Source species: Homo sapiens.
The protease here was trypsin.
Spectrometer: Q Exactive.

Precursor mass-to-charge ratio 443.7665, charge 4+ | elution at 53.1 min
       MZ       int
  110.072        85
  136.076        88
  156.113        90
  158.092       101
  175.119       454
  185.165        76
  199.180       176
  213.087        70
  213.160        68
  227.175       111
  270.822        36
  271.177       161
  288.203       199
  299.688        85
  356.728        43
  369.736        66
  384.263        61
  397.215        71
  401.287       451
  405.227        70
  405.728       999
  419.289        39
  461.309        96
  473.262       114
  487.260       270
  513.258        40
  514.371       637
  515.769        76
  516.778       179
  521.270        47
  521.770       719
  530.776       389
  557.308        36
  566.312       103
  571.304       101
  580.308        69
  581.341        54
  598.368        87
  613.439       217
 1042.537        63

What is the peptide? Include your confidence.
{"[+304.2054]-RHPDYSVVLLLR": "secure"}

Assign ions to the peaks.
imm(H) 110.072
imm(Y) 136.076
y1-17 158.092
y1 175.119
int(VL-28) 185.165
int(LL-28) 199.180
int(PD) 213.087
int(VL) 213.160
int(LL) 227.175
b4^3 270.822
y2-17 271.177
y2 288.203
b2^2 299.688
y3-17 384.263
b4-17^2 397.215
y3 401.287
b4^2 405.728
b1 461.309
b5^2 487.260
y4 514.371
b6-18^2 521.770
b6^2 530.776
b7-18^2 571.304
b7^2 580.308
b2-17 581.341
b2 598.368
y5 613.439
b6-18 1042.537